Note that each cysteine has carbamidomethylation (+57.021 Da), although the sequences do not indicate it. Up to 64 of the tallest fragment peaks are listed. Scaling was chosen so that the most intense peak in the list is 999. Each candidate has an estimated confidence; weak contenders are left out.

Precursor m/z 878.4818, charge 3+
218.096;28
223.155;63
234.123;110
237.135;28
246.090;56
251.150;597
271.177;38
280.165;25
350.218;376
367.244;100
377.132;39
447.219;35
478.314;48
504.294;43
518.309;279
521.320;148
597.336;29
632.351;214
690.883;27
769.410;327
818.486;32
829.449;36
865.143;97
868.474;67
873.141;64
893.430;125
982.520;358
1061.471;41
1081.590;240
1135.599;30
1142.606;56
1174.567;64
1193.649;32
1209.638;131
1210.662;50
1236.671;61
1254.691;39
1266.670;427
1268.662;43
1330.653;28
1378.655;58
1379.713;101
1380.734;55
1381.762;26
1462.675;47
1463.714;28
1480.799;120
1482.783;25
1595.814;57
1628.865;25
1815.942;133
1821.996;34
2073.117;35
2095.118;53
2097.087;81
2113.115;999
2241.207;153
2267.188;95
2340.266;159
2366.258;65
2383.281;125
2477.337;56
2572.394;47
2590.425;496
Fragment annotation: 518.309 is y4, 632.351 is y5 +N, 769.410 is y6 +H, 868.474 is y7 +V, 982.520 is y8 +N, 1081.590 is y9 +V, 1209.638 is y10 +Q, 1266.670 is y11 +G, 1480.799 is y13 +TL, 1815.942 is y16 +STF, 2113.115 is y19 +PSI, 1142.606 is y20^2+ +K(carb), 2383.281 is y21 +V, 251.150 is b2 +LH, 350.218 is b3 +V, 521.320 is b4 +K(carb), 818.486 is b7 +PSI, 1254.691 is b11, 2095.118 is y19-H2O, 2267.188 is y20-NH3, 2366.258 is y21-NH3, 504.294 is b4-NH3, 1236.671 is b11-H2O, 223.155 is a2, 237.135 is internal HV, 271.177 is internal VK(carb)
Interpretation: LHVK(carb)PSISTFTLGQVNVHNPFVR, 90%
Modifications: carbamylation on K4; Calculated monoisotopic mass: 2632.4238 Da; Mass error: -0.1 ppm; Explained intensity: 66%; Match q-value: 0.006; Source protein: Vitellogenin (NEMVEDRAFT_v1g205229, A7S177); Taxon: Nematostella vectensis; Precursor neutral mass: 2632.424 Da

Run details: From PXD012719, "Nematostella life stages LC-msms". The specimen is from Nematostella vectensis. Eggs dejellied with cysteine; lysis in 8 M urea/ammonium bicarbonate, DTT/iodoacetamide, trypsin digestion, C18 StageTip desalting; nanoUHPLC 180-min gradient on 50 cm PepMap C18, Q Exactive Plus, data-dependent top-15 HCD. The enzyme used for digestion was trypsin. The peak lists were processed by MaxQuant, which moves fragments of known charge to their 1+ m/z.